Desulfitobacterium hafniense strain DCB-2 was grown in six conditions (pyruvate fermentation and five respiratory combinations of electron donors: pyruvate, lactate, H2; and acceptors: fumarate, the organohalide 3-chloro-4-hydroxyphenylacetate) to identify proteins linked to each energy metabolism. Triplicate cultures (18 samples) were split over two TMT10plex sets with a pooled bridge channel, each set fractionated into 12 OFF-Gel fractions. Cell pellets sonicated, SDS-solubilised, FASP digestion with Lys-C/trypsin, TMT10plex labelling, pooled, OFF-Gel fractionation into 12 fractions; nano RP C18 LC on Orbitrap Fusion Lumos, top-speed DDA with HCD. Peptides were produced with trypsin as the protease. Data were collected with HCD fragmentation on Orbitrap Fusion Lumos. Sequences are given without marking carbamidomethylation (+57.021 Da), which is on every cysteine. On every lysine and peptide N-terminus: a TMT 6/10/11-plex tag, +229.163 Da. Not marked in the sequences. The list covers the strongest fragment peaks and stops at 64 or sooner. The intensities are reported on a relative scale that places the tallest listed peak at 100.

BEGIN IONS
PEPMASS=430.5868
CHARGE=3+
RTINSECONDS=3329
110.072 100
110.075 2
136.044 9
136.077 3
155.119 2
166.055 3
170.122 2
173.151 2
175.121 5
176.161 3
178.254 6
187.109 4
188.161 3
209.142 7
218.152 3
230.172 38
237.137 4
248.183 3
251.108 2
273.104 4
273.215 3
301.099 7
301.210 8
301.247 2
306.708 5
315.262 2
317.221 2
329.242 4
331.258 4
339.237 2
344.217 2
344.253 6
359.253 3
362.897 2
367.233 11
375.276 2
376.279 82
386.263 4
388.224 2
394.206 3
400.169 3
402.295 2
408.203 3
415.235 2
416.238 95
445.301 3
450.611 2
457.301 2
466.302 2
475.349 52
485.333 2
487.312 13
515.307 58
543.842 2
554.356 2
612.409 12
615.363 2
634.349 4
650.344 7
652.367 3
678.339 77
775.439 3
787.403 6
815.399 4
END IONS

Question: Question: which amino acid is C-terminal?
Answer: Lysine, K.

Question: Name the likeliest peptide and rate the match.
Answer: ADVM[Dioxidation]HVK - good, 90%

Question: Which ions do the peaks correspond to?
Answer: imm. H = 110.072, int(HV-CO) = 209.142, tag ion = 230.172, int(HV) = 237.137, int(M[Dioxidation]H-CO) = 273.104, a1 = 273.215, int(M[Dioxidation]H) = 301.099, b1 = 301.210, y3++ = 306.708, y1-NH3 = 359.253, y1 = 376.279, y4++ = 388.224, int(VM[Dioxidation]H) = 400.169, b5++ = 408.203, b2 = 416.238, y2 = 475.349, a3 = 487.312, b3 = 515.307, y3 = 612.409, a4 = 650.344, b4 = 678.339, y4 = 775.439, a5 = 787.403, b5 = 815.399

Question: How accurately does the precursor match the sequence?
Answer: The deviation from the calculated m/z of 430.5811 is +13.2 ppm.

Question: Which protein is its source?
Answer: Formate dehydrogenase, gamma subunit (Dhaf_4269, B8FUK4), residues 99 to 105.

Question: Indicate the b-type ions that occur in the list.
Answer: b1, b2, b3, b4 and b5.